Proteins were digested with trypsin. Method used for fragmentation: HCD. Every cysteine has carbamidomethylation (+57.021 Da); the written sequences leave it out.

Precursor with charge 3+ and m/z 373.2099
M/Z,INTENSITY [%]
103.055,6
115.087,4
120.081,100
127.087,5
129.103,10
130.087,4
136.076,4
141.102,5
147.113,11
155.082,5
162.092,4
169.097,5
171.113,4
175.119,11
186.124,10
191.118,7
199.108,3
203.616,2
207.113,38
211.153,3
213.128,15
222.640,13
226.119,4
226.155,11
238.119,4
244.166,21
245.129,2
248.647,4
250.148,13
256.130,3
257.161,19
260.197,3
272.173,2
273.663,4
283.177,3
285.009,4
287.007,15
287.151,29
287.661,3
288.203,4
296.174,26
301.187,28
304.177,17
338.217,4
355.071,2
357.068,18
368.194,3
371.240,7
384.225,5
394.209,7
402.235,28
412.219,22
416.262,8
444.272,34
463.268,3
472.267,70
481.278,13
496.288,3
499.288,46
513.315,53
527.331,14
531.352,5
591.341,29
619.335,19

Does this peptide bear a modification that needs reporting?
No.

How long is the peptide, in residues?
10 amino acid residues.

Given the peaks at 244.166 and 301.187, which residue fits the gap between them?
Gap: 57.021 | Match: glycine (G) | Residue mass: 57.021

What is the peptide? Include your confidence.
1. FRPAFPTGPK | secure, 99%

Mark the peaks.
120.081 immonium F, 127.087 int(GP-CO), 129.103 y1-H2O, 130.087 y1-NH3, 141.102 int(PA-CO), 147.113 y1, 155.082 int(GP), 169.097 int(PA), 171.113 int(PT-CO), 199.108 int(PT), 226.155 y2-H2O, 238.119 int(PTG-H2O), 244.166 y2, 245.129 int(FP), 250.148 y5²⁺, 256.130 int(PTG), 283.177 y3-H2O, 287.151 b2-NH3, 301.187 y3, 304.177 b2, 384.225 y4-H2O, 402.235 y4, 444.272 a4, 472.267 b4, 481.278 y5-H2O, 499.288 y5, 591.341 a5, 619.335 b5

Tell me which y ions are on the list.
y1, y2, y3, y4 and y5.